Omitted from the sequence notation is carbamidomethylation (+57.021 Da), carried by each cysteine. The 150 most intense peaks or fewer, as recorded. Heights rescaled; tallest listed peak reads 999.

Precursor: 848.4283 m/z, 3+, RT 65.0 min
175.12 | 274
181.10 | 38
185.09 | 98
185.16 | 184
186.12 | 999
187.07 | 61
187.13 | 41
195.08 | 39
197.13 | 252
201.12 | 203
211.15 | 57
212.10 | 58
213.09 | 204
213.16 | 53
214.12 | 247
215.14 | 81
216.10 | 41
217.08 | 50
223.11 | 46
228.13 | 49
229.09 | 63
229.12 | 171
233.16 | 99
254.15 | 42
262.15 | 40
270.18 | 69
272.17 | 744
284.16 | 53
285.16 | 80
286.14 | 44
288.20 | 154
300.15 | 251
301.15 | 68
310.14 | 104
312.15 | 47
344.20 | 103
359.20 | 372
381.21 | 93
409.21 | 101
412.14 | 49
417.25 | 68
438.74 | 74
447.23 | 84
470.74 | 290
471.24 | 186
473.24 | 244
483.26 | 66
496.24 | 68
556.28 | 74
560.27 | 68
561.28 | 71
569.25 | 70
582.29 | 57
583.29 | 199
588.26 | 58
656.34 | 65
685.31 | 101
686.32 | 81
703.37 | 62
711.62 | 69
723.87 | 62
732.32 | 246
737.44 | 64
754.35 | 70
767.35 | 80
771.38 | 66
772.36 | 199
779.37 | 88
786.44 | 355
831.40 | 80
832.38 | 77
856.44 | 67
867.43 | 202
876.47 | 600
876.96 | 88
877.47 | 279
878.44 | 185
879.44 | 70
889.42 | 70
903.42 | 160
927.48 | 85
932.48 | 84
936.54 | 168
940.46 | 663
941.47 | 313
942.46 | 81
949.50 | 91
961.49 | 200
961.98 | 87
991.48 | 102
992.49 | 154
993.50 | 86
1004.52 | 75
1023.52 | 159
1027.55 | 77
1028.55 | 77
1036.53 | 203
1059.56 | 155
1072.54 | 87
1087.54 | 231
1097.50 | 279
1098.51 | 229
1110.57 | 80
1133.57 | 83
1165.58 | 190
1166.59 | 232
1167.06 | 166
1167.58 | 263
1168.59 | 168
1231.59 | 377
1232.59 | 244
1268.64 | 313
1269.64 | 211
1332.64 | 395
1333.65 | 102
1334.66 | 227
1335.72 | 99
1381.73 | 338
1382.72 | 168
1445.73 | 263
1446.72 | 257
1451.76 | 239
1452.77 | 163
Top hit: NVPDPVFESILTGSFPLM[Oxidation]SHPSR [almost certain, 99%]
Modified residues: oxidation on M18; Chemical formula: C114H175N29O35S; Error: +4.1 ppm; Matched intensity: 47%; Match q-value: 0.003; Observed mass: 2542.263 Da; Residues the ladder does not order: N1-V2, P3-D4, P5-V6, F7-I10, G13-S14, P16-M18, S19-H20
What each peak is: 175.12 (y1) | 262.15 (y2) | 359.20 (y3) | 583.29 (y5) | 940.46 (y8) | 470.74 (y8++) | 1087.54 (y9) | 1231.59 (y11) | 1332.64 (y12) | 1445.73 (y13) | 961.49 (y17++) | 1059.56 (y19++) | 1165.58 (y21++) | 214.12 (b2) | 876.47 (y8-CH4SO) | 438.74 (y8-CH4SO++) | 1110.57 (y10-CH4SO) | 1268.64 (y12-CH4SO) | 1381.73 (y13-CH4SO) | 771.38 (y14-NH3++) | 1027.55 (y19-CH4SO++) | 186.12 (a2) | 310.14 (int PDP) | 312.15 (int VPD) | 344.20 (int PVF) | 409.21 (int VPDP) | 473.24 (int PVFE) | 556.28 (int PDPVF) | 560.27 (int PVFES) | 187.13 (a2 13C) | 471.24 (y8++ 13C) | 877.47 (y8-CH4SO 13C) | 941.47 (y8 13C) | 1232.59 (y11 13C) | 1269.64 (y12-CH4SO 13C) | 1333.65 (y12 13C) | 1382.72 (y13-CH4SO 13C) | 1446.72 (y13 13C)

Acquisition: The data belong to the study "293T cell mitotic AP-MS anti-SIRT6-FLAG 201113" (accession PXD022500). Biological source: Homo sapiens. Experimental condition: strain: HEK293T; material: cells; treatment: paclitaxel (mitotic arrest); time: mitosis; medium: DMEM with 10% fetal bovine serum; extract: anti-FLAG immunoprecipitation, in-gel digest. Proteins were proteolysed with trypsin. The peptide ions were fragmented by HCD; the mass spectrometer was Q Exactive HF.